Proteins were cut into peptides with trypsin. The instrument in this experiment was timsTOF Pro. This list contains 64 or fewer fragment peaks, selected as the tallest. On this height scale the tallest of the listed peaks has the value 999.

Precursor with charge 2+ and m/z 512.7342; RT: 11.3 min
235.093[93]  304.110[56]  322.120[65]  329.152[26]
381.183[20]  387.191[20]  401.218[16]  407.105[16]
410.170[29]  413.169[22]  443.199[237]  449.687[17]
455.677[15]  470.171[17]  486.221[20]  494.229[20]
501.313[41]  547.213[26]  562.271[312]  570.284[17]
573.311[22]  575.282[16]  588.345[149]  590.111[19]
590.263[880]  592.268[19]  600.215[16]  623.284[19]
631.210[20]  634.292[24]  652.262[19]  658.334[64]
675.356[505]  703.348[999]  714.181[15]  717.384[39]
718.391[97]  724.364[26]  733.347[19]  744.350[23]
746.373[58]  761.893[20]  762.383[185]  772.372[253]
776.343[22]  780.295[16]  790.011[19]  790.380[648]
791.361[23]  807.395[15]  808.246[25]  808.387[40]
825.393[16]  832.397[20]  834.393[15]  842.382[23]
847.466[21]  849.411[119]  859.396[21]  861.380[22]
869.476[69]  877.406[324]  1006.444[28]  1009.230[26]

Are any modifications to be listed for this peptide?
No, none.

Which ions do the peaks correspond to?
* 703.348 = b6
* 590.263 = b5
* 790.380 = b7
* 675.356 = a6
* 877.406 = b8
* 562.271 = a5
* 772.372 = b7-H2O
* 443.199 = b4
* 762.383 = a7
* 849.411 = a8
* 235.093 = y2
* 322.120 = y3
* 304.110 = y3-H2O
* 329.152 = b3
* 859.396 = b8-H2O

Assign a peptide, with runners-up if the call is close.
RGDNFISSE
Estimated confidence: confident

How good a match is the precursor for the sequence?
The error is -8.1 ppm, given a calculated m/z of 512.7383.

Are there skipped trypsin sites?
Missed sites: 1, after R1.